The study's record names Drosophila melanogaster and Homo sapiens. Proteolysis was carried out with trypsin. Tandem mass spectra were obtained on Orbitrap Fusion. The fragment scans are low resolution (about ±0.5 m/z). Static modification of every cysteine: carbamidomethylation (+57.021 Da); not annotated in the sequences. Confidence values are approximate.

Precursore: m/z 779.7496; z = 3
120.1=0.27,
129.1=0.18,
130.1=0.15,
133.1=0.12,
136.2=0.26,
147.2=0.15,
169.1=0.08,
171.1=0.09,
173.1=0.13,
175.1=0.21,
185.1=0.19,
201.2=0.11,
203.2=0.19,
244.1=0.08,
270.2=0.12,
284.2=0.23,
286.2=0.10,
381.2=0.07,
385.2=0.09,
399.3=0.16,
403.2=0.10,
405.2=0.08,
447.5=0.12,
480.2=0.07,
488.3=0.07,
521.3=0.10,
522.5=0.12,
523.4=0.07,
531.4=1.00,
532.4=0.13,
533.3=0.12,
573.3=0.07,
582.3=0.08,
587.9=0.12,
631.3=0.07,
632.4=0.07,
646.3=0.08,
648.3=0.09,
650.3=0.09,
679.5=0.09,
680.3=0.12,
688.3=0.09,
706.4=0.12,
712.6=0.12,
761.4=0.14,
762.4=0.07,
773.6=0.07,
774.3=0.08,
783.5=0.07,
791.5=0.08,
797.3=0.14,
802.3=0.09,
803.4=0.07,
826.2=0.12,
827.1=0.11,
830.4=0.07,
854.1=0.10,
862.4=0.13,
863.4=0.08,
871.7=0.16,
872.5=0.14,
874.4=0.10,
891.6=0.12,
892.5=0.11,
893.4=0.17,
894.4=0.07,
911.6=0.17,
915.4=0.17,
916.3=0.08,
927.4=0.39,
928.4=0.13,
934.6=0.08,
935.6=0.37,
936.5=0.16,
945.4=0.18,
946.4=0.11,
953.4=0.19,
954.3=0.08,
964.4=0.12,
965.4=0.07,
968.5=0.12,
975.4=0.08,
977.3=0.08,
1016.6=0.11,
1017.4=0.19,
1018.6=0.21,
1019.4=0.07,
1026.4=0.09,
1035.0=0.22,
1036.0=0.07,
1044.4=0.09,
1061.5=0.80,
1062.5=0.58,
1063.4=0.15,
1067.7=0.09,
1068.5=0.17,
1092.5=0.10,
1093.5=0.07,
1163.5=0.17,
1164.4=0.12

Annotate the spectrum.
120.1 F immonium, 147.2 y1, 284.2 b3-H2O, 385.2 b4-H2O, 403.2 b4, 488.3 a5, 521.3 y4, 531.4 y9(2+), 573.3 b11-H2O(2+), 582.3 b11(2+), 587.9 y10(2+), 631.3 b6, 632.4 y5-H2O, 650.3 y5, 761.4 y6-NH3, 762.4 y6-NH3 isotope, 854.1 y15(2+), 874.4 b8, 893.4 y7, 894.4 y7 isotope, 911.6 y16(2+), 927.4 b9-H2O, 945.4 b9, 964.4 y8, 965.4 y8 isotope, 1018.6 y18(2+), 1061.5 y9, 1062.5 y9 isotope, 1068.5 y19(2+), 1092.5 b10, 1093.5 b10 isotope, 1163.5 b11, 1164.4 b11 isotope

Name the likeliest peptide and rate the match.
TTVTLDKDAFALPADKEFNLK, 0.99

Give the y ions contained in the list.
y1, y4, y5, y7, y8, y9, y10, y15, y16, y18 and y19.